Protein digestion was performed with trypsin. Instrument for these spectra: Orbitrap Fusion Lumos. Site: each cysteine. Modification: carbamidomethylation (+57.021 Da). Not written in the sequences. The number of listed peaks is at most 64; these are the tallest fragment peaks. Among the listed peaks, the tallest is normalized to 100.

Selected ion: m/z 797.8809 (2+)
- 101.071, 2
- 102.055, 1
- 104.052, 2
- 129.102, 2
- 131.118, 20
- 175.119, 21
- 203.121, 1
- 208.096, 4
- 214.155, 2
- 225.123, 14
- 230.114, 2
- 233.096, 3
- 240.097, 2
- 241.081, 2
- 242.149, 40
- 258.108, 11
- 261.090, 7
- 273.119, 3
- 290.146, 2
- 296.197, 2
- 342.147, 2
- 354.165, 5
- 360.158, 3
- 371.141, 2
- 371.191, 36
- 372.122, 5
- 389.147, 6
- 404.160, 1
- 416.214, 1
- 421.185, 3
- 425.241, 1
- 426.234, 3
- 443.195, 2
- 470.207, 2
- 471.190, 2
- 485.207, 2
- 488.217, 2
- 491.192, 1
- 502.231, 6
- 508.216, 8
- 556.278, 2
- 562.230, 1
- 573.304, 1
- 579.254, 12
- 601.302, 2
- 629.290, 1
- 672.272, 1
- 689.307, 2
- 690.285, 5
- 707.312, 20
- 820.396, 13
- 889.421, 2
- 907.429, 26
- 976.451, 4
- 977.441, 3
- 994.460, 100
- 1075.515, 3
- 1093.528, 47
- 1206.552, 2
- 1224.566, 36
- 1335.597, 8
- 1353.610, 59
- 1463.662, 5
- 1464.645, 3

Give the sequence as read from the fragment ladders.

The precursor at m/z 797.8809, charge 2+, has a neutral mass of 1593.747 Da.

y ions, from the C-terminus, starting at water plus a proton (19.018):
y1 175.119: +156.101 = R
y2 290.146: +115.027 = D
y3 421.185: +131.039 = M
y4 508.216: +87.031 = S
y5 579.254: +71.038 = A
y6 707.312: +128.058 = Q
y7 820.396: +113.084 = L/I
y8 907.429: +87.033 = S
y9 994.460: +87.031 = S
y10 1093.528: +99.068 = V
y11 1224.566: +131.038 = M
y12 1353.610: +129.044 = E
Remaining mass between the last y ion and MH+: 241.14 = a gap consistent with L/I + Q

b series read N-terminus first; origin at a proton (1.007):
b2 242.149: +241.142 = a gap consistent with L/I + Q
b3 371.191: +129.042 = E
b4 502.231: +131.040 = M
b5 601.302: +99.071 = V

So far the sequence reads <gap 241.142>EMVSSLQASMDR, with masses in place of the unread parts. Each L may be isoleucine.

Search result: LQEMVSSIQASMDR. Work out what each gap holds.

Gap 241.142 -> LQ (241.143)
Whole peptide: calculated 1593.749 Da, measured 1593.747.

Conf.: 99%
Matched peaks:
- 175.119: y1
- 290.146: y2
- 421.185: y3
- 508.216: y4
- 579.254: y5
- 707.312: y6
- 820.396: y7
- 907.429: y8
- 994.460: y9
- 1093.528: y10
- 1224.566: y11
- 1353.610: y12
- 242.149: b2
- 371.191: b3
- 502.231: b4
- 601.302: b5
- 273.119: y2-NH3
- 404.160: y3-NH3
- 491.192: y4-NH3
- 562.230: y5-NH3
- 689.307: y6-H2O
- 690.285: y6-NH3
- 889.421: y8-H2O
- 976.451: y9-H2O
- 977.441: y9-NH3
- 1075.515: y10-H2O
- 1206.552: y11-H2O
- 1335.597: y12-H2O
- 1463.662: y13-H2O
- 1464.645: y13-NH3
- 225.123: b2-NH3
- 354.165: b3-NH3
- 485.207: b4-NH3
- 214.155: a2
- 573.304: a5
- 230.114: internal QE-CO
- 233.096: internal EM-CO
- 240.097: internal QE-H2O
- 258.108: internal QE
- 261.090: internal EM
- 342.147: internal EMV-H2O
- 360.158: internal EMV
- 389.147: internal QEM
- 416.214: internal SSIQ
- 488.217: internal QEMV
- 101.071: Q immonium
- 102.055: E immonium
- 104.052: M immonium